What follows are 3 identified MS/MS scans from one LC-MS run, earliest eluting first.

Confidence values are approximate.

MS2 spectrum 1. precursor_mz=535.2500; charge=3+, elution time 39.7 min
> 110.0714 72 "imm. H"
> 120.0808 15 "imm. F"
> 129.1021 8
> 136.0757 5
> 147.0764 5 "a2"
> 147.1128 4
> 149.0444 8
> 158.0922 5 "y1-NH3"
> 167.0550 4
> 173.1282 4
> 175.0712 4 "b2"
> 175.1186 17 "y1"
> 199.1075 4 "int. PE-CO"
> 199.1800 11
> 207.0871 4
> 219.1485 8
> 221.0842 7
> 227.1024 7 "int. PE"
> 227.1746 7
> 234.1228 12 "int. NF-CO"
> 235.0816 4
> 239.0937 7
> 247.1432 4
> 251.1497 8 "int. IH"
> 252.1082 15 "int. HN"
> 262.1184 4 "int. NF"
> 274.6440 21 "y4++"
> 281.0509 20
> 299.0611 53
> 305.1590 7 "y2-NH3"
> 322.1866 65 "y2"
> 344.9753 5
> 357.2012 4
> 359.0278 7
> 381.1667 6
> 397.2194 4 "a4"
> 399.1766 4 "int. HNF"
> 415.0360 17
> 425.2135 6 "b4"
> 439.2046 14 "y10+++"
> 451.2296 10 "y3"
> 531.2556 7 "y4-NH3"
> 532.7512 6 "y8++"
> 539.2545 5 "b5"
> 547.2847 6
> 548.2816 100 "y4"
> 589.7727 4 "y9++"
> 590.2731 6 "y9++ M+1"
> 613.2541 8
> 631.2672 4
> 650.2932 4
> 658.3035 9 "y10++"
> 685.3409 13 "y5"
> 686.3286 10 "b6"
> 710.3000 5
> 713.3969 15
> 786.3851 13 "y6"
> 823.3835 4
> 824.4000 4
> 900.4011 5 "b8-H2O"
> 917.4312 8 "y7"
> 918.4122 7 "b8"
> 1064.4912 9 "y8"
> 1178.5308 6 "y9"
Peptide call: SSIHNFMTHPEFR selected as M+1
ID confidence: good, 90%

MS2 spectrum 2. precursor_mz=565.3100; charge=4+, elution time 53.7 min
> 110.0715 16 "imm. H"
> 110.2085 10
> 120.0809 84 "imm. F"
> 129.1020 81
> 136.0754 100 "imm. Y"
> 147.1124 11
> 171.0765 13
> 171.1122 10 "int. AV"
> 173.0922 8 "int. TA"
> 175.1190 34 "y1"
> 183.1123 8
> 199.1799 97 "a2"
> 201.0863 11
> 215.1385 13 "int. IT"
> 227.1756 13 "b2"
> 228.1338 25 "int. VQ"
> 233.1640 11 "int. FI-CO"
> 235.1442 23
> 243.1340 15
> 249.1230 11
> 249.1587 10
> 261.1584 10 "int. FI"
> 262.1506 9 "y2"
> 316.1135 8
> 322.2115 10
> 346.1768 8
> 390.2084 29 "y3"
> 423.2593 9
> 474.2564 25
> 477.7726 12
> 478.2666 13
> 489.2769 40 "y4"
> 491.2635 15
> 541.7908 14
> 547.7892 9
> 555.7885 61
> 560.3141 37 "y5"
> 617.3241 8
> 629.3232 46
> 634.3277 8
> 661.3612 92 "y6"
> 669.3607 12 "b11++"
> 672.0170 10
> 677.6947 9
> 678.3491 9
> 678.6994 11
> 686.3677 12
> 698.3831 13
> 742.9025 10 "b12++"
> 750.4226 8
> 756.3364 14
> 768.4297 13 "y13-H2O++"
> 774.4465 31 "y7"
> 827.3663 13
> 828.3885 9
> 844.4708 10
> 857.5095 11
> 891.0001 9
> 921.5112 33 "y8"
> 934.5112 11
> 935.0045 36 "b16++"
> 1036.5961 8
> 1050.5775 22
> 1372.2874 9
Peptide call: LLYSVQ(+0.98)RPLHEFITAVQSR
ID confidence: firm, 98%

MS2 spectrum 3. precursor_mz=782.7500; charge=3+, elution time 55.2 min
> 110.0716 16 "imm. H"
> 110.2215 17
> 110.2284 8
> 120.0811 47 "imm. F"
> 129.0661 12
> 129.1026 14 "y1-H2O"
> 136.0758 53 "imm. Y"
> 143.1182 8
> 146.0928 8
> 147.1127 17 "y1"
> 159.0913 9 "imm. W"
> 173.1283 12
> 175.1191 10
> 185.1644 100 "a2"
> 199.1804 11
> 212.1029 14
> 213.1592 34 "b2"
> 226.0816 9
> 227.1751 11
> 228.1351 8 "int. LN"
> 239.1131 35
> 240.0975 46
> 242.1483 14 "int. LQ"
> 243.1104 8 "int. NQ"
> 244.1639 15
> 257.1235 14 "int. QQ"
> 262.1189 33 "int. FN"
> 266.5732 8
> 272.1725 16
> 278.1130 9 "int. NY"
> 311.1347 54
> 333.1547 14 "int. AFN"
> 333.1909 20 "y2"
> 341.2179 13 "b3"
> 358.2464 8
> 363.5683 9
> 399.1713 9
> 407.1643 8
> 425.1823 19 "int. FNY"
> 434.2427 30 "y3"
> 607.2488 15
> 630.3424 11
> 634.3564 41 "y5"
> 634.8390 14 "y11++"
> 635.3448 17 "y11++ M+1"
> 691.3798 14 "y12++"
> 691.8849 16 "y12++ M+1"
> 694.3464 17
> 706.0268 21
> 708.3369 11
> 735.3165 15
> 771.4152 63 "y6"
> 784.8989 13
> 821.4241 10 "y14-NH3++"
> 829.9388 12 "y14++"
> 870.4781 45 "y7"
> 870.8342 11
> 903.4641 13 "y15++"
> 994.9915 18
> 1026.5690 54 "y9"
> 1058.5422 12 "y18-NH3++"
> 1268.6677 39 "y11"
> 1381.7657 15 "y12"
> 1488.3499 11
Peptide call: VLQQAFNYLNQGVVHSITWK selected as M+1
ID confidence: good, 90%

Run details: The sample was sourced from Homo sapiens. The proteins underwent trypsin digestion. Fragmentation was done with HCD.